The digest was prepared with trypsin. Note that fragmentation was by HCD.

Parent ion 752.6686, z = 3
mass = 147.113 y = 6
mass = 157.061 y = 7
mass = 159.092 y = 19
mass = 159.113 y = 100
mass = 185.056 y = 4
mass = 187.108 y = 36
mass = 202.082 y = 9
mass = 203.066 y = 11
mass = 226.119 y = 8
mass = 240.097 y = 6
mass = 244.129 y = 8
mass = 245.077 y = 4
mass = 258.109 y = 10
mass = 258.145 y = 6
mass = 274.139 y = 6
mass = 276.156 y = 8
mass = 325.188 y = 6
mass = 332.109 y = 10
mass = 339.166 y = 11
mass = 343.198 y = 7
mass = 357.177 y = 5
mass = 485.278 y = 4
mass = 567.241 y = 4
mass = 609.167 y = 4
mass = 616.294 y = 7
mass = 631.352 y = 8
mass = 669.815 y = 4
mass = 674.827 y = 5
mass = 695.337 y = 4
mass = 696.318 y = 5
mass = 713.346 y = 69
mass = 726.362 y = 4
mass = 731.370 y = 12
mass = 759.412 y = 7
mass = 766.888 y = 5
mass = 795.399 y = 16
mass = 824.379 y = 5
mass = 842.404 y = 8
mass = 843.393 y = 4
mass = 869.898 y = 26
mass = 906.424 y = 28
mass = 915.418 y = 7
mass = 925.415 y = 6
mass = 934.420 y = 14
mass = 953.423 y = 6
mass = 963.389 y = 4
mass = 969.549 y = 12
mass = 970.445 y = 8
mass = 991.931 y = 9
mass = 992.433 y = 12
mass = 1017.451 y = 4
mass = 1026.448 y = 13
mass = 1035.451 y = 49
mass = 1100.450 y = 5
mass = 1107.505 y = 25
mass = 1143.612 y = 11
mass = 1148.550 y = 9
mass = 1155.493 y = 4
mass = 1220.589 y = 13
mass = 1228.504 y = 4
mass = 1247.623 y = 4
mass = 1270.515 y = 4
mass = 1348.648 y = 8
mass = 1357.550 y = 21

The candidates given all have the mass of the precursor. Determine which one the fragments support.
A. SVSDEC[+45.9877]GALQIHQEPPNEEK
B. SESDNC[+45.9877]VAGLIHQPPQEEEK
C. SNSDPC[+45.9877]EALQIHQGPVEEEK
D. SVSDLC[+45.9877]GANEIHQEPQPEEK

Selected: A, SVSDEC[+45.9877]GALQIHQEPPNEEK. Counting the matched b and y ions gives 19 for A, 2 for B, 3 for C and 7 for D.

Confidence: confident
Annotated peaks: y1 = 147.113, y2 = 276.156, y5 = 616.294, y6 = 713.346, y6++ = 357.177, y8 = 970.445, y9 = 1107.505, y10 = 1220.589, y11 = 1348.648, y11++ = 674.827, y12++ = 731.370, y13++ = 766.888, y14++ = 795.399, y15++ = 869.898, y16++ = 934.420, y17++ = 991.931, y18++ = 1035.451, b2 = 187.108, b3 = 274.139, y2-H2O = 258.145, y6-H2O = 695.337, y6-NH3 = 696.318, y7-H2O = 824.379, y8-NH3 = 953.423, y16-H2O++ = 925.415, y18-H2O++ = 1026.448, a2 = 159.113, internal SD-H2O = 185.056, internal SD = 203.066, internal QE-H2O = 240.097, internal DE = 245.077, internal QE = 258.109, internal SDE = 332.109, internal PPNEE = 567.241, y17++ isotope = 992.433